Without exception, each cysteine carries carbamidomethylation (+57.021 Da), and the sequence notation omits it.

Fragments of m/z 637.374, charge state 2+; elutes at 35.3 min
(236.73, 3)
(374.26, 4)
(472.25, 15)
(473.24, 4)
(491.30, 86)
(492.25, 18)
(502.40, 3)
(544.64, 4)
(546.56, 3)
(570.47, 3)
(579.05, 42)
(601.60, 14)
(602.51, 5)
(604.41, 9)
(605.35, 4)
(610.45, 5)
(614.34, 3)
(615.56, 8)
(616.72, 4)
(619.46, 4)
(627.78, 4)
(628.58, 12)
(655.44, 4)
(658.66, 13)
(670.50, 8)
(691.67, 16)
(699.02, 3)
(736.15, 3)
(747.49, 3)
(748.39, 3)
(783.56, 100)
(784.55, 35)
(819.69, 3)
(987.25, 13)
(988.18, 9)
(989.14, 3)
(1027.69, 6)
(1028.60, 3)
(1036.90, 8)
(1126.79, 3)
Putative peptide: KLLESVIPFEV (probable, 90%)
Modified residues: none
Monoisotopic mass: 1272.7329 Da
Bonds covered: 4 of 10
Neutral mass: 1272.733 Da
Order taken from the database: K1-V6, P8-F9
Annotation: [(783.56, "b7"), (491.30, "y4"), (579.05, "b10(2+)"), (784.55, "b7 iso1"), (492.25, "y4 iso1"), (628.58, "precursor-H2O(2+)"), (604.41, "y5"), (670.50, "b6"), (1027.69, "b9"), (605.35, "y5 iso1"), (1028.60, "b9 iso1")]

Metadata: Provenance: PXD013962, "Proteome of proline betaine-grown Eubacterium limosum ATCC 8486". The sample analysed here came from Eubacterium limosum. Experimental condition: strain: ATCC 8486; material: cells; medium: defined medium with 50 mM proline betaine; treatment: growth substrate proline betaine. Digestion was done with trypsin. MS used: Orbitrap Fusion. The fragment scans are low resolution (about ±0.5 m/z).